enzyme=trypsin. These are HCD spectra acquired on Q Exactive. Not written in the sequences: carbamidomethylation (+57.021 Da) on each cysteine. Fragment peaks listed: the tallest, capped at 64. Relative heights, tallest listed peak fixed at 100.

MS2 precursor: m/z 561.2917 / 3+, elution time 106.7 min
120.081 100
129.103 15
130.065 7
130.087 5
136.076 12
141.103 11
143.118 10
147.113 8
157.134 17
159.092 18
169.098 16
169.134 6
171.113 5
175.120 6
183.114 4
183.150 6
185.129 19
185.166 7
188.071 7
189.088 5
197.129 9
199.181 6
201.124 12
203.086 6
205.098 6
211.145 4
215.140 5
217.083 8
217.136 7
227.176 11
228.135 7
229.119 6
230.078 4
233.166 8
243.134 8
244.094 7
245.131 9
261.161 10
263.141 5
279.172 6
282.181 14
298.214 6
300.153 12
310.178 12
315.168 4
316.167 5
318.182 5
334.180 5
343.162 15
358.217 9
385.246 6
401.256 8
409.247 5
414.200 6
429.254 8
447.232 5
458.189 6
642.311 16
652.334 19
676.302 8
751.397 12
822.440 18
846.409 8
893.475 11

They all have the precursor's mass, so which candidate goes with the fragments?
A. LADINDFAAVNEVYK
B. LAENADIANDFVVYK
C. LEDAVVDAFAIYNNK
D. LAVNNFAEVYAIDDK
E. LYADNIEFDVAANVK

A

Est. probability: 0.99
Fragment ions:
mz,ion
120.081,imm. F
185.129,b2
652.334,y5
822.440,y7
157.134,a2
642.311,b6
343.162,DIN internal
129.103,y1-H2O
310.178,y2
136.076,imm. Y
201.124,DI-CO internal
300.153,b3
751.397,y6
893.475,y8
143.118,AV-CO internal
147.113,y1
244.094,NE internal
228.135,IN internal
458.189,DIND internal
414.200,ADIN internal
229.119,DI internal
409.247,y3
263.141,VY internal
171.113,AV internal
130.087,y1-NH3
230.078,ND internal